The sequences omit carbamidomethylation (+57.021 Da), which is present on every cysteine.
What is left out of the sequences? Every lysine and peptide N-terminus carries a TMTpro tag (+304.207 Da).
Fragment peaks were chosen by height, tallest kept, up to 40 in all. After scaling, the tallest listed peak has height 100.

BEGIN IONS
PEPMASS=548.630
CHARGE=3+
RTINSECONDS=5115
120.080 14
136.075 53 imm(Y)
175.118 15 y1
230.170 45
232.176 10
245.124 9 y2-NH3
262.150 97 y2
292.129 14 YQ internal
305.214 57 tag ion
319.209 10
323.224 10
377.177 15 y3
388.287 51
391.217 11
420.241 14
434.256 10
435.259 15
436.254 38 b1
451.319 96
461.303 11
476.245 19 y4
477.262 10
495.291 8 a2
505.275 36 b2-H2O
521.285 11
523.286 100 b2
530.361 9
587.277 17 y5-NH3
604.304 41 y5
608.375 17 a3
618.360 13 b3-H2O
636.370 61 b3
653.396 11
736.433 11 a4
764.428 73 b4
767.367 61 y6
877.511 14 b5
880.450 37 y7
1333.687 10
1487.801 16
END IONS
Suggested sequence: MSLQLYQVDSR - 99%
PTMs: only the fixed ones
Formula: C65[13C]7H119N17[15N]2O22S
Monoisotopic mass: 1642.8673 Da
Explained intensity: 69%
Backbone bonds with an ion: 10 of 10
Protein match: 5'-AMP-activated protein kinase catalytic subunit alpha-1 (Prkaa1, Q5EG47)
Residues: 458-468
Organism: Mus musculus

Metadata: The sample derives from Mus musculus. Experimental condition: material: chondrocytes; extract: total protein (unenriched); fraction: 11. Digestion: trypsin. The measurements were made on Orbitrap Fusion Lumos.